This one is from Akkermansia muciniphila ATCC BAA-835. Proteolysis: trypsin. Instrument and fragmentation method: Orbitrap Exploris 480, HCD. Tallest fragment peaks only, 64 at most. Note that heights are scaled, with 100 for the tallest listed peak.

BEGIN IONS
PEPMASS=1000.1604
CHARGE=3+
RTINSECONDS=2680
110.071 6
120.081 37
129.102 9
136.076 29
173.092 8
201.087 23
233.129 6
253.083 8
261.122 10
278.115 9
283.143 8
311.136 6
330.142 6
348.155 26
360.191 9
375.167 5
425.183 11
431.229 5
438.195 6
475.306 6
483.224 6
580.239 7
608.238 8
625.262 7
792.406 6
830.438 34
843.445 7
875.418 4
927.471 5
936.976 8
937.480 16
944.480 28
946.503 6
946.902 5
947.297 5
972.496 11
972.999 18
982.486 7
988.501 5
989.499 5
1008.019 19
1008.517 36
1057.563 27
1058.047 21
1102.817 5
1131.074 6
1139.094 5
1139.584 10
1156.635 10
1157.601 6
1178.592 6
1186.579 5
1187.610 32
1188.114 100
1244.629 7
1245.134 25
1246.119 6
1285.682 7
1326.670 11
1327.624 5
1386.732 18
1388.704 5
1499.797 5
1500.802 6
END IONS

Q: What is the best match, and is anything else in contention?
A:
1) EAFYNPYVAAGMGQITEVINPEETRAK [very strong]

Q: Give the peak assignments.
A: y7 = 830.438; y8 = 944.480; y9 = 1057.563; y10 = 1156.635; y11 = 1285.682; y12 = 1386.732; y13 = 1499.797; y17^2+ = 936.976; y18^2+ = 972.496; y19^2+ = 1008.019; y22^2+ = 1187.610; y23^2+ = 1244.629; b2 = 201.087; b3 = 348.155; b5 = 625.262; y1-H2O = 129.102; y22-H2O^2+ = 1178.592; b3-H2O = 330.142; b5-NH3 = 608.238; a2 = 173.092; int. PY-CO = 233.129; int. PY = 261.122; int. YN = 278.115; int. PYV = 360.191; int. YNP = 375.167; int. FYN = 425.183; int. PYVA = 431.229; F immonium = 120.081; Y immonium = 136.076; y17^2+ 13C = 937.480; y18^2+ 13C = 972.999; y19^2+ 13C = 1008.517; y13 13C = 1500.802

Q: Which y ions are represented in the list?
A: y7, y8, y9, y10, y11, y12, y13, y17, y18, y19, y22 and y23.

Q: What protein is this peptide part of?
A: Carboxyl transferase (Amuc_0201, B2UM96), residues 470 to 496.

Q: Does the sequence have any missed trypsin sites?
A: n = 1; after R25.